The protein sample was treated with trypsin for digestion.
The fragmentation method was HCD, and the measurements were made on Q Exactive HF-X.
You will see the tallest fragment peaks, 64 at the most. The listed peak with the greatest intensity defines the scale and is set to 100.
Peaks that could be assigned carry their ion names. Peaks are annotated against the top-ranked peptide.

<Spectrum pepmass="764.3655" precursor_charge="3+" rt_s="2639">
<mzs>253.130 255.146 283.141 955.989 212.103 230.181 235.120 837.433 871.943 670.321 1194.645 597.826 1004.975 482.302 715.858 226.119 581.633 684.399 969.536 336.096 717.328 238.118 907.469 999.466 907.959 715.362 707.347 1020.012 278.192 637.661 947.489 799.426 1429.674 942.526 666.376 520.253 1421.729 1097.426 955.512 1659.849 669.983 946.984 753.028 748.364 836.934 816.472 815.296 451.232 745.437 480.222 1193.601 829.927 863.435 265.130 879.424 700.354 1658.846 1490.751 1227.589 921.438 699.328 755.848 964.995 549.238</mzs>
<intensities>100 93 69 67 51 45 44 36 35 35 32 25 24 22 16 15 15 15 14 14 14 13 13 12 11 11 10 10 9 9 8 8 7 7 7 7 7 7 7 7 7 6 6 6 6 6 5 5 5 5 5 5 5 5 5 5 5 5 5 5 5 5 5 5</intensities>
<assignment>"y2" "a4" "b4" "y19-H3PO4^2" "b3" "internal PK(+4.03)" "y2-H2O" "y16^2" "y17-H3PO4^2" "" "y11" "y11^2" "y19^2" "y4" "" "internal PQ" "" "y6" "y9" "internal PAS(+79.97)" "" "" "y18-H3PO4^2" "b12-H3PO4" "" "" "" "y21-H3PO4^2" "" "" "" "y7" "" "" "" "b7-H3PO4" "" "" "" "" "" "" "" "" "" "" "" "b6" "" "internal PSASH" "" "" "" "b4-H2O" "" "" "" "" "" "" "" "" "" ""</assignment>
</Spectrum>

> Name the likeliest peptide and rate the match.
GPGAPAS(+79.97)PSASHPQGLDTTPK(+4.03)PH (prob. 0.99)

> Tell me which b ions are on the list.
b3, b4 and b6.

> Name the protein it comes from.
Rho GTPase-activating protein 4 (ARHGAP4, P98171), residues 924 to 946.